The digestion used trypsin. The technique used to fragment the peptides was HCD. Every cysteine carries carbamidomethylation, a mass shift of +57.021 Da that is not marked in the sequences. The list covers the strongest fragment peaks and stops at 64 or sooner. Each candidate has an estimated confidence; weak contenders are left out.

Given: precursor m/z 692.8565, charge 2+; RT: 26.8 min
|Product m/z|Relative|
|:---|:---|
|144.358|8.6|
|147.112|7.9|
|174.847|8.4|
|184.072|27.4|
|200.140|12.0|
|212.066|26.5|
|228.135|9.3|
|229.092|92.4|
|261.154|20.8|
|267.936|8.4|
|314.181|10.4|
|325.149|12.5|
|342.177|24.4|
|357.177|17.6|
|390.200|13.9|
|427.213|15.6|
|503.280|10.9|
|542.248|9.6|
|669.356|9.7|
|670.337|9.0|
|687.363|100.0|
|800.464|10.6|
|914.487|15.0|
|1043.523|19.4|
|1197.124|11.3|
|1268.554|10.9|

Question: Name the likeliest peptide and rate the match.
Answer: NNIENIPSIENK, 99%

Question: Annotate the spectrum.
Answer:
147.112 → y1
200.140 → internal NI-CO
212.066 → b2-NH3
228.135 → internal NI
229.092 → b2
261.154 → y2
314.181 → a3
325.149 → b3-NH3
342.177 → b3
357.177 → internal NIE
390.200 → y3
503.280 → y4
669.356 → y6-H2O
670.337 → y6-NH3
687.363 → y6
914.487 → y8
1043.523 → y9

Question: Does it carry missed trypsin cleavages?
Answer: Missed sites: 0.